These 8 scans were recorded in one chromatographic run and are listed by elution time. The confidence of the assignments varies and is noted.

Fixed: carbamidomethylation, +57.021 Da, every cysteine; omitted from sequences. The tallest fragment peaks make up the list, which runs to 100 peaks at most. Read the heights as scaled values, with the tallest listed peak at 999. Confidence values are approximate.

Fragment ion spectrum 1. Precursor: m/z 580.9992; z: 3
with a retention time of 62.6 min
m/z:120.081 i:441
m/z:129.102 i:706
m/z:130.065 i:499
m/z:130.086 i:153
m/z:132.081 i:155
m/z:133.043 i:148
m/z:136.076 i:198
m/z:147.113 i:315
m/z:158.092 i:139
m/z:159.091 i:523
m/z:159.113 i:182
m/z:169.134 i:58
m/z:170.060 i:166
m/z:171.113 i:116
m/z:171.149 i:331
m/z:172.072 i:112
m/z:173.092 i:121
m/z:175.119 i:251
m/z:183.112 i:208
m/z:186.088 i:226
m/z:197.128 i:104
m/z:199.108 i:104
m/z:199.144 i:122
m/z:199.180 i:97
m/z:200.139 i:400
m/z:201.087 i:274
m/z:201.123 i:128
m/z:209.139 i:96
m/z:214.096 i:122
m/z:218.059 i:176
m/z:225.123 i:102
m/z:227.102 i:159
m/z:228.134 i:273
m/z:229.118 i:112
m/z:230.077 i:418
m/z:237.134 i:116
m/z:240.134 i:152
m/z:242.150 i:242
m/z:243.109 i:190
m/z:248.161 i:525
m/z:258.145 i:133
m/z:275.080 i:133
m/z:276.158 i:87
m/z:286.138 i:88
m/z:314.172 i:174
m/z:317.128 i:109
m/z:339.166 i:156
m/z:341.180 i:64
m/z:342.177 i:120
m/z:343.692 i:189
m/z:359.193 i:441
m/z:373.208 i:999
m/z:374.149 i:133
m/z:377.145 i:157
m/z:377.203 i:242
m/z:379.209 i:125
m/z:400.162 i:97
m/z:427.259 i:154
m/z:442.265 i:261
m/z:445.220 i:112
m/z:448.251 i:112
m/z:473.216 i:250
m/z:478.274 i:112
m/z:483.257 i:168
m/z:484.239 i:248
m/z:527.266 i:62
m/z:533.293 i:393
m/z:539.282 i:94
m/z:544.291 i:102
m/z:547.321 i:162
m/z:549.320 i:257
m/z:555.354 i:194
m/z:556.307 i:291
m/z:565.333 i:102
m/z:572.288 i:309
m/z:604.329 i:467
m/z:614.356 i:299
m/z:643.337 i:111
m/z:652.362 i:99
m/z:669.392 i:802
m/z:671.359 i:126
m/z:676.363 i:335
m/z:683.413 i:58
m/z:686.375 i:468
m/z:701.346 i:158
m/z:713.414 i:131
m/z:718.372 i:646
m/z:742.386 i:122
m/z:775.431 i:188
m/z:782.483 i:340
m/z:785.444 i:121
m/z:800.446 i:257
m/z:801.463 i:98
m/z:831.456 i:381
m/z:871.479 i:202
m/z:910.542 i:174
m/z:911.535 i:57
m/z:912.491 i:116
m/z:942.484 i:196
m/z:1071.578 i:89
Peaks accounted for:
147.11,y1
248.16,y2
377.20,y3
533.29,y5
604.33,y6
718.37,y7
831.46,y8
228.13,b2
556.31,b5
669.39,b6
782.48,b7
910.54,b8
129.10,y1-H2O
130.09,y1-NH3
359.19,y3-H2O
258.15,y5-H2O^2+
701.35,y7-NH3
942.48,y9-NH3
539.28,b5-NH3
652.36,b6-NH3
200.14,a2
243.11,int(NAG)
286.14,int(GVE)
314.17,int(AEL)
342.18,int(NAGV)
442.27,int(LKAE)
Suggested sequence: NLKAELLQLNAGVETK (confidence 0.50) or NLKAEILQLNAGVETK (confidence 0.50)
Leucine and isoleucine cannot be told apart here.

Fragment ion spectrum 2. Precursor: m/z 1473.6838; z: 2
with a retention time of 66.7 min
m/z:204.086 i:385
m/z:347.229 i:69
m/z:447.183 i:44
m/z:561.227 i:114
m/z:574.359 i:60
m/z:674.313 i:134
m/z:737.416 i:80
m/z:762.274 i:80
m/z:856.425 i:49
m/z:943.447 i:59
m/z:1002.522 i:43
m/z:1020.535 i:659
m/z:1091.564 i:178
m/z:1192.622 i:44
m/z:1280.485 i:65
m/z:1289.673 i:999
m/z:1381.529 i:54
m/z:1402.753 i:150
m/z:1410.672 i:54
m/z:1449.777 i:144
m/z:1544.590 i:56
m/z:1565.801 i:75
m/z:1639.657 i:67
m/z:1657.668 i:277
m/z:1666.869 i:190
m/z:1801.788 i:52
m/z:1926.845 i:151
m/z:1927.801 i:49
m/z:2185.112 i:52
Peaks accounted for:
347.23,y3
574.36,y5
737.42,y6
1020.54,y9
1091.56,y10
1192.62,y11
1289.67,y12
1402.75,y13
1565.80,y14
1666.87,y15
2185.11,y20
762.27,b6
1280.49,b11
1381.53,b12
1544.59,b13
1657.67,b14
1926.85,b17
1002.52,y9-H2O
1639.66,b14-H2O
561.23,int(PGEYN)
674.31,int(PGEYNI)
Suggested sequence: CKDNEDGTCTVTYLPTAPGEYNITVK (confidence 0.90)
Precursor mass error: +3.6 ppm
Share of listed intensity explained: 81%

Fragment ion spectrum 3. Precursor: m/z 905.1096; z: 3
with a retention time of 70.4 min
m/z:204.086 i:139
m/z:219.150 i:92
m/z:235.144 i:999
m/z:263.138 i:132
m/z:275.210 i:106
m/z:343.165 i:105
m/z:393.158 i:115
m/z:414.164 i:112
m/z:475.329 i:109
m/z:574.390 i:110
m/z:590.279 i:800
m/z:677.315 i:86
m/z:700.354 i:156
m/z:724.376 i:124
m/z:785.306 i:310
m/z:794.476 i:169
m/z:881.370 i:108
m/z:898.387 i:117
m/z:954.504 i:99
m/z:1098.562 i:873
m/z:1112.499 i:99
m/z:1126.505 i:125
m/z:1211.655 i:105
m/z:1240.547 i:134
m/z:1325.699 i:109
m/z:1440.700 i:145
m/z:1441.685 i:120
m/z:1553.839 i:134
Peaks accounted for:
275.21,y2
475.33,y4
574.39,y5
794.48,y7
954.50,y8
1098.56,y10
1211.66,y11
1325.70,y12
1440.70,y13
263.14,b2
235.14,a2
414.16,int(PSND)
Suggested sequence: YVPSNDDQQLLDNIGSCGYVSLKK (confidence 0.90)
Precursor mass error: +0.2 ppm
Share of listed intensity explained: 53%

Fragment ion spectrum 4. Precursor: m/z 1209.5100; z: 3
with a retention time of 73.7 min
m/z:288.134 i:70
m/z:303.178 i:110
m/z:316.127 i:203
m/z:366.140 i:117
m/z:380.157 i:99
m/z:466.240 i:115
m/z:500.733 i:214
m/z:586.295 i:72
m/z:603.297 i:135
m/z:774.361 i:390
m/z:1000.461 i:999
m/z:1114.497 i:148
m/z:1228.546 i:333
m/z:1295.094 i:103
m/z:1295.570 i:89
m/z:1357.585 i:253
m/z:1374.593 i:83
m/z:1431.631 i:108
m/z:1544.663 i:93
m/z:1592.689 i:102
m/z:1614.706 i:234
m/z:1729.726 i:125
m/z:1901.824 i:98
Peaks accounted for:
303.18,y2
466.24,y3
603.30,y4
774.36,y6
1000.46,y8
500.73,y8^2+
1114.50,y9
1228.55,y10
1357.59,y11
1614.71,y13
1729.73,y14
316.13,b2
288.13,a2
Suggested sequence: WEQCYLSADVMKDVGDDAWENNPEGNHYQR (confidence 0.90)
Precursor mass error: -5.0 ppm
Share of listed intensity explained: 78%

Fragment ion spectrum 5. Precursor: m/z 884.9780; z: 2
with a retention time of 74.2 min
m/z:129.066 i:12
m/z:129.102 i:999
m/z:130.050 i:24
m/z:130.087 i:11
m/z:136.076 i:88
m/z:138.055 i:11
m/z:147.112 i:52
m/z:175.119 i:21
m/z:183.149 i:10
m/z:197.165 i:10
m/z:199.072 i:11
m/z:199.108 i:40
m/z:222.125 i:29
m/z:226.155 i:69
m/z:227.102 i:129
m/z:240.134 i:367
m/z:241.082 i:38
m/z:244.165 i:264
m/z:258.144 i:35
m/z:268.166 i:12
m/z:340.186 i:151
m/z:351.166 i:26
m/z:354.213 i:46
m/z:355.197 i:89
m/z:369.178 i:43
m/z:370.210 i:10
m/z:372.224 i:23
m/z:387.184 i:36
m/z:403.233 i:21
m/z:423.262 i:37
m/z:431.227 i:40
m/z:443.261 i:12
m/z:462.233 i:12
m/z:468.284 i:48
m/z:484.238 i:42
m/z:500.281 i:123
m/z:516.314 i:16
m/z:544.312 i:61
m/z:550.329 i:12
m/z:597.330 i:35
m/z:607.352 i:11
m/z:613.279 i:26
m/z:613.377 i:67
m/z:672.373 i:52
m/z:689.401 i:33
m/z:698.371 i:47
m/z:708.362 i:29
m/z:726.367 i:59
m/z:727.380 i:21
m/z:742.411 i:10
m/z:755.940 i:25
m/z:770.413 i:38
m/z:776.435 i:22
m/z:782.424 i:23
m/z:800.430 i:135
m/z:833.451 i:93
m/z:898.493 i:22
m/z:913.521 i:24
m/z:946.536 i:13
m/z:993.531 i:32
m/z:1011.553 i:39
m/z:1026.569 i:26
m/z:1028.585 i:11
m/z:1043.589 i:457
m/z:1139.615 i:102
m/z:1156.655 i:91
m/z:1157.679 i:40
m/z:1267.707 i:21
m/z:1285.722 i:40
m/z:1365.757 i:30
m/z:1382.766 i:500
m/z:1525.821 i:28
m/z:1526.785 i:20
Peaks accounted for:
147.11,y1
244.17,y2
372.22,y3
443.26,y4
500.28,y5
613.38,y6
776.44,y7
833.45,y8
946.54,y9
1043.59,y10
1156.66,y11
1285.72,y12
1382.77,y13
755.94,y14^2+
130.05,b1
387.18,b3
484.24,b4
613.28,b5
726.37,b6
993.53,b9
129.10,y1-H2O
130.09,y1-NH3
226.16,y2-H2O
354.21,y3-H2O
355.20,y3-NH3
1026.57,y10-NH3
1267.71,y12-H2O
1365.76,y13-NH3
241.08,b2-H2O
369.18,b3-H2O
708.36,b6-H2O
698.37,a6
129.07,int(GA)
199.11,int(PE-CO)
227.10,int(PE)
240.13,int(EK-H2O)
258.14,int(EK)
268.17,int(PLG)
340.19,int(PEL)
370.21,int(LGAQ)
431.23,int(PLGY)
468.28,int(KPEL)
544.31,int(PLGYL)
136.08,imm(Y)
Suggested sequence: (+42.01)-SEKPELPLGYLGAQPK (confidence 0.99)
Precursor mass error: +0.4 ppm
Share of listed intensity explained: 84%

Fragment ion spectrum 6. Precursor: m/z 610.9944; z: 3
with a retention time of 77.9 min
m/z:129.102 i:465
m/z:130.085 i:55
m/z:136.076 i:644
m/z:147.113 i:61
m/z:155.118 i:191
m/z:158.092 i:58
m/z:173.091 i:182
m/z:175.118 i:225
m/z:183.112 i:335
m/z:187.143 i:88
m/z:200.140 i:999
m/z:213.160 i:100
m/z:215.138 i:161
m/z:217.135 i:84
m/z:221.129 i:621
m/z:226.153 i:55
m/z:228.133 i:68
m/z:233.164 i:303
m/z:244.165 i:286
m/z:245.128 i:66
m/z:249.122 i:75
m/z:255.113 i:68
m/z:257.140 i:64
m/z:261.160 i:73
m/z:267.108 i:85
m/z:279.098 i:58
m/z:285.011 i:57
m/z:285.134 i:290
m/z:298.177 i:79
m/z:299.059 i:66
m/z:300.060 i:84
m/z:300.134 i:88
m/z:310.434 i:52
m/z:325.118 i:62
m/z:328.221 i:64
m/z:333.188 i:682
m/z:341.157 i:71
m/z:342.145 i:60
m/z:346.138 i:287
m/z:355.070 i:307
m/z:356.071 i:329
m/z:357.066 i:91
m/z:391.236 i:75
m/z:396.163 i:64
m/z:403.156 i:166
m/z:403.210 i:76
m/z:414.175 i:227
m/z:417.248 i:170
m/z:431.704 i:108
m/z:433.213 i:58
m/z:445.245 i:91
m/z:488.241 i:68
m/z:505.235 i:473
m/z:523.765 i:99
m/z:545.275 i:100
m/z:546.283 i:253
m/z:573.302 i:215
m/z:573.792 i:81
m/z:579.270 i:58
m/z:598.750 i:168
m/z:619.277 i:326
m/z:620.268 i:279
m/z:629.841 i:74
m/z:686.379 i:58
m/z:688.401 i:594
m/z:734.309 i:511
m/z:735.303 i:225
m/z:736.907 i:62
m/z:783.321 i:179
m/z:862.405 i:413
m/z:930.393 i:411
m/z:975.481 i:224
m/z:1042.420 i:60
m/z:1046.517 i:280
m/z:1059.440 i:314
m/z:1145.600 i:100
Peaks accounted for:
175.12,y1
403.21,y4
619.28,y6
734.31,y7
862.41,y8
431.70,y8^2+
975.48,y9
488.24,y9^2+
1046.52,y10
523.77,y10^2+
1145.60,y11
629.84,y12^2+
736.91,y14^2+
573.30,b5
686.38,b6
158.09,y1-NH3
341.16,b3-H2O
342.15,b3-NH3
328.22,int(TLL)
Suggested sequence: NPFTLLVALKDSENGGR (confidence 0.99)
Precursor mass error: -1.2 ppm
Share of listed intensity explained: 21%

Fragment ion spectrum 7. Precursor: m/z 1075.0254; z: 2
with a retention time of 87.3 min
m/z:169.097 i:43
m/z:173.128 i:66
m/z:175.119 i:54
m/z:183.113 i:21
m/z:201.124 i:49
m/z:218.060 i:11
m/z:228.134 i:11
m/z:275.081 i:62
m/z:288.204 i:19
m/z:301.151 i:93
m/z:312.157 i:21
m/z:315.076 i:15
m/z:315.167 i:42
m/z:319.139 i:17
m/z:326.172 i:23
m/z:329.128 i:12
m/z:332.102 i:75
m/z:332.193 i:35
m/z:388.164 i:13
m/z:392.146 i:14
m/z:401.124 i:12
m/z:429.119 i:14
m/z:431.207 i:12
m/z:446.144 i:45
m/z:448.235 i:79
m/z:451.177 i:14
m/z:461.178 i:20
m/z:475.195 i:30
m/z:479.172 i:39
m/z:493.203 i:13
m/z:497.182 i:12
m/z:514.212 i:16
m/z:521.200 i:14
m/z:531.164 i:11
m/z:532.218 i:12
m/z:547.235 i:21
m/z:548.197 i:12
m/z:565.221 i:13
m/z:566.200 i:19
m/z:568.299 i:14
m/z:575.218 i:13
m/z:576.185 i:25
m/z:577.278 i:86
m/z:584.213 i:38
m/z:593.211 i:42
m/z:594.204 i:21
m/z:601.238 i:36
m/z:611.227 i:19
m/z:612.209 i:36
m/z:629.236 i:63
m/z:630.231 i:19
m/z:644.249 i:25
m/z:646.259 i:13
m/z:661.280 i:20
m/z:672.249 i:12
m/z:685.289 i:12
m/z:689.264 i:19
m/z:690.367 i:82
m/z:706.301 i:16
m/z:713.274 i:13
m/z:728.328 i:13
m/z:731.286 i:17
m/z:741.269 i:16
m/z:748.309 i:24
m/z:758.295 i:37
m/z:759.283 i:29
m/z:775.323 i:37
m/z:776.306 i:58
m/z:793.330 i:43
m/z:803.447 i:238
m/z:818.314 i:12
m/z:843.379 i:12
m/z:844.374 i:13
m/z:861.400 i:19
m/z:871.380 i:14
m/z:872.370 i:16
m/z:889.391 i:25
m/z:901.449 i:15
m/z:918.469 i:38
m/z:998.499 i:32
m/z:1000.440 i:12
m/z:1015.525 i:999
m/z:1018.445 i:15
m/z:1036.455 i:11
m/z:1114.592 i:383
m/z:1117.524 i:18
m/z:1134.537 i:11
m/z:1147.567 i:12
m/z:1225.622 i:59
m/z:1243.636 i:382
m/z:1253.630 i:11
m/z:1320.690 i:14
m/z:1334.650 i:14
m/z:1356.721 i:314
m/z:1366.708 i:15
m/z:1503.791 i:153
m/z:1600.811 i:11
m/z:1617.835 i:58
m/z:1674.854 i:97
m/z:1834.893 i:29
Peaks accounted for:
175.12,y1
288.20,y2
448.24,y3
577.28,y4
690.37,y5
803.45,y6
918.47,y7
1015.53,y8
1114.59,y9
1243.64,y10
1356.72,y11
1503.79,y12
1617.84,y13
1674.85,y14
1834.89,y15
201.12,b2
315.17,b3
475.20,b4
532.22,b5
646.26,b6
793.33,b7
1134.54,b10
431.21,y3-NH3
901.45,y7-NH3
998.50,y8-NH3
1225.62,y10-H2O
1600.81,y13-NH3
183.11,b2-H2O
514.21,b5-H2O
629.24,b6-NH3
775.32,b7-H2O
776.31,b7-NH3
889.39,b8-NH3
173.13,a2
218.06,int(CG)
228.13,int(LN)
275.08,int(NC)
312.16,int(VPD)
319.14,int(GNF)
326.17,int(EVP)
332.10,int(NCG)
388.16,int(LNC)
446.14,int(NCGN)
479.17,int(CGNF)
568.30,int(PDIIE)
728.33,int(PDIIEC)
Suggested sequence: SLNCGNFLEVPDIIECLR (confidence 0.99)
Precursor mass error: +0.9 ppm
Share of listed intensity explained: 79%

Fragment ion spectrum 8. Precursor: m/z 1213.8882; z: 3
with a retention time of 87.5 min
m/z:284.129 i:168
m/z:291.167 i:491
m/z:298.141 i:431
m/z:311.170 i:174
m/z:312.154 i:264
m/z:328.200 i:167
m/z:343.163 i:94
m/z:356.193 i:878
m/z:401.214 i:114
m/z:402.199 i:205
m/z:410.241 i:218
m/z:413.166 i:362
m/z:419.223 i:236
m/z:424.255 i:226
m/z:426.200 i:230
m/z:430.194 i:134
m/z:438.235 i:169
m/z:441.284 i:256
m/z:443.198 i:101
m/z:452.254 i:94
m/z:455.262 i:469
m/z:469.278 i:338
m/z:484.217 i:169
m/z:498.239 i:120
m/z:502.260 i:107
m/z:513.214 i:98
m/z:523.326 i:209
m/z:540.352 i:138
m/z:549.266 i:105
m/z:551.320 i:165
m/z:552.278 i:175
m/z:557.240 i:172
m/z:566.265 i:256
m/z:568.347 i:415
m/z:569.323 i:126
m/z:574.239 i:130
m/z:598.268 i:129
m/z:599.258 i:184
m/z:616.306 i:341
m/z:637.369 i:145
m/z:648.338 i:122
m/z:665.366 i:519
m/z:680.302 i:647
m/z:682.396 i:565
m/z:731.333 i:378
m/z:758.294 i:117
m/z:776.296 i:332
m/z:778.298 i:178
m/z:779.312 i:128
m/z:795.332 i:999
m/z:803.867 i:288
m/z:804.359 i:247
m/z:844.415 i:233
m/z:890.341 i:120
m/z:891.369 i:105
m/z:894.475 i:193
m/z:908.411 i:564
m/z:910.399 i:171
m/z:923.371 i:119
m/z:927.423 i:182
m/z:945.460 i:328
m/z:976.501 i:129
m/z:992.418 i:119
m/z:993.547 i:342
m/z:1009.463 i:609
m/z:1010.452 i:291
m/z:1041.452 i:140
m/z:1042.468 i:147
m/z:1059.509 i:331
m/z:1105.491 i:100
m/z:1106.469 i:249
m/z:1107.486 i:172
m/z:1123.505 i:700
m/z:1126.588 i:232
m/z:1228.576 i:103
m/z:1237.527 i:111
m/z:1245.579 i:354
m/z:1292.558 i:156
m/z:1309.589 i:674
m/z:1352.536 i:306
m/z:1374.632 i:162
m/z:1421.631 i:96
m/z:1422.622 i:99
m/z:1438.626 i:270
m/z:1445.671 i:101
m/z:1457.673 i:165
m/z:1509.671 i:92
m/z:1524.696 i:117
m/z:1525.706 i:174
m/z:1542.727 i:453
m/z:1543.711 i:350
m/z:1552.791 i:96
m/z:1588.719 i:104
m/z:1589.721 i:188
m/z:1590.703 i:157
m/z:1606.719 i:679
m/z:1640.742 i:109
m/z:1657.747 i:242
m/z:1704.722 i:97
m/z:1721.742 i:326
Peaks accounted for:
291.17,y3
419.22,y4
566.27,y5
680.30,y6
795.33,y7
908.41,y8
1009.46,y9
1123.51,y10
1309.59,y11
1438.63,y12
1509.67,y13
1606.72,y14
803.87,y14^2+
1721.74,y15
356.19,b4
469.28,b5
568.35,b6
682.40,b7
894.48,b9
993.55,b10
1457.67,b14
401.21,y4-H2O
402.20,y4-NH3
502.26,y5-CH4SO
616.31,y6-CH4SO
731.33,y7-CH4SO
778.30,y7-NH3
844.42,y8-CH4SO
945.46,y9-CH4SO
1059.51,y10-CH4SO
1105.49,y10-H2O
1106.47,y10-NH3
1292.56,y11-NH3
1374.63,y12-CH4SO
1445.67,y13-CH4SO
1542.73,y14-CH4SO
1588.72,y14-H2O
1657.75,y15-CH4SO
1704.72,y15-NH3
452.25,b5-NH3
551.32,b6-NH3
665.37,b7-NH3
976.50,b10-NH3
328.20,a4
441.28,a5
540.35,a6
298.14,int(PAE)
311.17,int(VNP)
312.15,int(PDV)
343.16,int(LDN)
413.17,int(DPAE)
424.26,int(IVNP)
426.20,int(VNPD)
443.20,int(PDVM)
455.26,int(QIVN)
484.22,int(PAEW)
574.24,int(PDVMM)
1589.72,y14-H2O 13C
Suggested sequence: IGGQIVNPDVMMSDFSGGIDPAEWNTLDNM(+15.99)QSGK (confidence 0.99)
Precursor mass error: +2.8 ppm
Share of listed intensity explained: 72%

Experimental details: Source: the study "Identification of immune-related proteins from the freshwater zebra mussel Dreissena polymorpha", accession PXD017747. Species sampled: Dreissena polymorpha. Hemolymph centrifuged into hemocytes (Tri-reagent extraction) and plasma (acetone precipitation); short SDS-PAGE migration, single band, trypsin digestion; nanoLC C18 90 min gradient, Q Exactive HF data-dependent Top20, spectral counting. Proteins were proteolysed with trypsin. What were the spectra measured on? Q Exactive HF.